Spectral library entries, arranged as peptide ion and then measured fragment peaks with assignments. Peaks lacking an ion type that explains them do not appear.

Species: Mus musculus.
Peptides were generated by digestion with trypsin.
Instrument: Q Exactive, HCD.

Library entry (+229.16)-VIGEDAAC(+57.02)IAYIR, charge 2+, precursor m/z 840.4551
133.043;5 imm. C(cam)
136.076;9 imm. Y
158.093;5 y1-17
175.119;20 y1
230.170;100 cleaved tag
271.176;3 y2-17
288.203;3 y2
301.244;33 a1
329.239;40 b1
345.159;3 int AC(+57.02)I
442.323;9 b2
499.344;3 b3
628.387;4 b4
743.414;13 b5
814.451;7 b6
885.488;8 b7
937.493;18 y8
1045.519;6 b8
1052.516;4 y9
1238.585;6 y11
1351.671;7 y12
1352.673;8 y12 13C
Confidence: secure, 99%

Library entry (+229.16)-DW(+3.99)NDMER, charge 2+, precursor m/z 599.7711
102.055;14 imm. E
112.087;17 imm. R-17
158.093;22 y1-17
175.119;100 y1
230.170;53 cleaved tag
345.197;33 b1
535.272;8 b2
649.316;10 b3
837.317;35 y6-17
854.343;24 y6
867.384;10 a5
895.382;10 b5
Confidence: probable, 90%

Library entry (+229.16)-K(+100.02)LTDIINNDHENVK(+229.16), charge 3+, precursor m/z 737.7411
110.072;58 imm. H
230.170;100 cleaved tag
253.093;9 int DH
267.109;9 int HE
327.705;6 b3-18^2+
376.276;83 y1
428.248;13 y5^2+
458.282;41 b1
475.345;32 y2
571.367;15 b2
589.388;49 y3
700.420;8 y4-18
718.430;31 y4
787.441;97 b4
855.490;13 y5
900.526;30 b5
1013.612;7 b6
1014.616;7 b6 13C
1356.722;7 b9
Confidence: probable, 90%